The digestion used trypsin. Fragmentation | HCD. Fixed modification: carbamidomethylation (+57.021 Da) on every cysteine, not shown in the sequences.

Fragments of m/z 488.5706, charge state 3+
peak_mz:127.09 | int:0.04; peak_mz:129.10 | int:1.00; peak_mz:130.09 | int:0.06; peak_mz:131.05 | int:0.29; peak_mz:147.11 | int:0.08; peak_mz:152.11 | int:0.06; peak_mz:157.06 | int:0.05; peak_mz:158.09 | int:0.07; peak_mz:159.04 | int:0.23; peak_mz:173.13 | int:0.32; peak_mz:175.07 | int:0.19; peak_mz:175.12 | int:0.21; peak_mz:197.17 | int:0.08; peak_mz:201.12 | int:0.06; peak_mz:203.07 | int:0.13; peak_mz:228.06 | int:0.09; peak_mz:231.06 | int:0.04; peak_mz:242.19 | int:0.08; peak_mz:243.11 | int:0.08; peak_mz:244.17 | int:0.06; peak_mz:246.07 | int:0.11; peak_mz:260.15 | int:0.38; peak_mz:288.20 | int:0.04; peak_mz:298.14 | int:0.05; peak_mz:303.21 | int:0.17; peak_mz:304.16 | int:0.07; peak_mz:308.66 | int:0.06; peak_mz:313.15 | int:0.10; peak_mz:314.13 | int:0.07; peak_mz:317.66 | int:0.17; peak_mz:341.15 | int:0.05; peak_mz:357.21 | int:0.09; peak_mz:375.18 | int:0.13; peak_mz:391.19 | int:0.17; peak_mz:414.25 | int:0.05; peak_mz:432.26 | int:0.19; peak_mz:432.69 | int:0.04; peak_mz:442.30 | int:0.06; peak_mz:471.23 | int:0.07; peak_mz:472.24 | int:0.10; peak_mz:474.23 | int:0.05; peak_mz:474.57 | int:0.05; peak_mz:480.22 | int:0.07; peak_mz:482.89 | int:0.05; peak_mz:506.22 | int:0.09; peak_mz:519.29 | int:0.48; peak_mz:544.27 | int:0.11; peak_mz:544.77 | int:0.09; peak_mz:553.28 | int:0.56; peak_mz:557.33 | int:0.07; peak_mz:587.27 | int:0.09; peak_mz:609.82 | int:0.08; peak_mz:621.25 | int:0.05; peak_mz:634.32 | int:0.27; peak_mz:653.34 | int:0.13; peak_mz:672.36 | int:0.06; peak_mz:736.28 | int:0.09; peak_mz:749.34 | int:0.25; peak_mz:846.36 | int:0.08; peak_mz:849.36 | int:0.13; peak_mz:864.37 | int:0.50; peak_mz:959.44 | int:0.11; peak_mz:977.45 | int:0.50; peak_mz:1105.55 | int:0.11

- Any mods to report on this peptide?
  Yes. Modification(s): carbamylation on the N-terminus.

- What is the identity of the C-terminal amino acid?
  It is lysine (K).

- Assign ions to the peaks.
  y1 (147.11), y2 (303.21), y2++ (152.11), y3 (432.26), y4 (519.29), y4++ (260.15), y5 (634.32), y5++ (317.66), y6 (749.34), y6++ (375.18), y7 (864.37), y7++ (432.69), y8 (977.45), y9 (1105.55), y9++ (553.28), y10++ (609.82), y11++ (653.34), b1 (159.04), b2 (246.07), y1-H2O (129.10), y1-NH3 (130.09), y3-H2O (414.25), y5-H2O++ (308.66), y7-H2O (846.36), y8-H2O (959.44), y8-H2O++ (480.22), y9-H2O++ (544.27), y9-NH3++ (544.77), b2-H2O (228.06), b3-H2O (341.15), a1 (131.05), precursor-NH3+++ (482.89), SI-CO internal (173.13), DS-CO internal (175.07), SI internal (201.12), DS internal (203.07), DD internal (231.06), IK internal (242.19), KLD internal (357.21), SIKL internal (442.30), KLDD internal (472.24)

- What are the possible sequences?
  [+43.0058]-DSIKLDDDSERK
Estimated confidence: 99%

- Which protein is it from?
  Cullin-associated NEDD8-dissociated protein 1 (CAND1, Q86VP6), residues 37 to 48.

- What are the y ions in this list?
  y1, y2, y3, y4, y5, y6, y7, y8, y9, y10 and y11.

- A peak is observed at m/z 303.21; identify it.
  m/z 303.21 = y2; the last 2 residues (RK), charge 1+.

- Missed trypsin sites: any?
  Count: 2. Location: after K4 and R11.